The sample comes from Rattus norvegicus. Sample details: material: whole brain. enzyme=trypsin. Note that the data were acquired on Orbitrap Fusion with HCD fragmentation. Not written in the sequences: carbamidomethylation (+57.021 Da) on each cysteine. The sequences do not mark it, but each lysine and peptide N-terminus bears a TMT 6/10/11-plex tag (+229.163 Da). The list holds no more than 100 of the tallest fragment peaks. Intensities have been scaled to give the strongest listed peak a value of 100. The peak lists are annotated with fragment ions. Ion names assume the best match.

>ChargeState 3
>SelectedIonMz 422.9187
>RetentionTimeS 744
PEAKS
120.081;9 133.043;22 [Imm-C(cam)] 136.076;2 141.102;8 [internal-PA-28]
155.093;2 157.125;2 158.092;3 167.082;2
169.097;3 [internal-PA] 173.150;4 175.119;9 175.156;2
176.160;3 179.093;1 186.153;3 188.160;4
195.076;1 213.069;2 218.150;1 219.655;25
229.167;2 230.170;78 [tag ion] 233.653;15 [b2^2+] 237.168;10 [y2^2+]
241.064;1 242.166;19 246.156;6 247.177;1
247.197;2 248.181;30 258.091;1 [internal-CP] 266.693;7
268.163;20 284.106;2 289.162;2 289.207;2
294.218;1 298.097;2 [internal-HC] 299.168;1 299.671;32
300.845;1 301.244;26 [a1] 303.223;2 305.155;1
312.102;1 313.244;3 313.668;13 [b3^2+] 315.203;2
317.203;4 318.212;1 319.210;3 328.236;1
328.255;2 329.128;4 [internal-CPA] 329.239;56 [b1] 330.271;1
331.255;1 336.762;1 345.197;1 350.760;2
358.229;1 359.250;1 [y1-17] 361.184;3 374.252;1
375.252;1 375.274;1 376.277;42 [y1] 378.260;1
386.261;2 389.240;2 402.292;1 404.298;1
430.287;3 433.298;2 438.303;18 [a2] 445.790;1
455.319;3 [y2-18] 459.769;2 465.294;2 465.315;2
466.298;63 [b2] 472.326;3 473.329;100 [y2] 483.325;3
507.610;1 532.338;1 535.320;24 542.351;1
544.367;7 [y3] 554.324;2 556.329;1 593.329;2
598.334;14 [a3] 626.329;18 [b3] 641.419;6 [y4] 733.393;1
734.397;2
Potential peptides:
1. VHCPAPK | 95%
Modifications: only the fixed ones
Formula: C51[13C]8H97N13[15N]2O13S
Error: +1.8 ppm
Backbone bonds with an ion: 6 of 6
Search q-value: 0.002
Species: Rattus norvegicus
Precursor neutral mass: 1265.734 Da
Residues whose order the peaks leave open: none